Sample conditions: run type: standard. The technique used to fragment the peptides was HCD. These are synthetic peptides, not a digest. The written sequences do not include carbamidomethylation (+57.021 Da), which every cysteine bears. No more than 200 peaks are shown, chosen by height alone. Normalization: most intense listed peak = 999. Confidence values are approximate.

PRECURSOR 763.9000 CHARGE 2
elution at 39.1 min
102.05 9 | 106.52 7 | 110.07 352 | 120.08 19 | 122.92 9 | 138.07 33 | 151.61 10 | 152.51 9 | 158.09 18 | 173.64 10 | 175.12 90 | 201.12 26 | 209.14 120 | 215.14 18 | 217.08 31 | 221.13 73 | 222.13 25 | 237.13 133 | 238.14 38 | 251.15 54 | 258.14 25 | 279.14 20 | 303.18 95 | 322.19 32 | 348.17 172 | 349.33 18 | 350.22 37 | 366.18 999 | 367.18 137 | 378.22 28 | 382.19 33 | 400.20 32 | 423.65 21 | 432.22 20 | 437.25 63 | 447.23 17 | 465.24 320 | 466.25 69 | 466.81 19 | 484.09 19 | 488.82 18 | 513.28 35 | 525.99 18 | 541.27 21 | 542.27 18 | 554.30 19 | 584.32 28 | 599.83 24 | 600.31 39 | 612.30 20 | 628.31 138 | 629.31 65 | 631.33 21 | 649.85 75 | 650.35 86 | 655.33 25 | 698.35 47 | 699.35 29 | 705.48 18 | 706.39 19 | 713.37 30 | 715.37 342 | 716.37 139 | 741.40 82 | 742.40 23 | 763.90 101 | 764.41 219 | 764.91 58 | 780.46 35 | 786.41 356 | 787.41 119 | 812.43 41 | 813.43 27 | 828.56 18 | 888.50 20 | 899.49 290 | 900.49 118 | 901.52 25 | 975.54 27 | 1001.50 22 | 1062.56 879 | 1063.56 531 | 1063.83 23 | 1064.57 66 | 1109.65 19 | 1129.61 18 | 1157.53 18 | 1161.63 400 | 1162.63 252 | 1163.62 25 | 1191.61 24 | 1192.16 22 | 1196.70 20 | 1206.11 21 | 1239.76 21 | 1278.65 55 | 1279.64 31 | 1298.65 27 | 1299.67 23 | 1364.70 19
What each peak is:
* 175.12 = y1+
* 303.18 = y3+
* 432.22 = y4+
* 715.37 = y7+
* 786.41 = y8+
* 899.49 = y9+
* 1062.56 = y10+
* 1161.63 = y11+
* 649.85 = y12++
* 706.39 = y13++
* 366.18 = b3+
* 465.24 = b4+
* 628.31 = b5+
* 741.40 = b6+
* 812.43 = b7+
* 158.09 = y1-NH3+
* 513.28 = y5-H2O+
* 600.31 = y6-H2O+
* 698.35 = y7-NH3+
* 348.17 = b3-H2O+
* 201.12 = a2+
* 437.25 = a4+
* 763.90 = prec++
* 209.14 = HV-CO internal
* 237.13 = HV internal
* 251.15 = LH internal
* 350.22 = LHV internal
* 400.20 = HVY internal
* 102.05 = imm. E
* 110.07 = imm. H
* 238.14 = HV internal iso1
* 367.18 = b3+ iso1
* 466.25 = b4+ iso1
* 629.31 = b5+ iso1
* 650.35 = y12++ iso1
* 699.35 = y7-NH3+ iso1
* 716.37 = y7+ iso1
* 742.40 = b6+ iso1
* 787.41 = y8+ iso1
* 813.43 = b7+ iso1
* 900.49 = y9+ iso1
* 1063.56 = y10+ iso1
* 1064.57 = y10+ iso2
* 1162.63 = y11+ iso1
* 1163.62 = y11+ iso2
Suggested sequence: DLHVYLAPSVEGAR
How sure: very strong, 99%
Close rivals: none
Mods: none | Theoretical neutral mass: 1525.7889 Da | Bond coverage: 10 of 13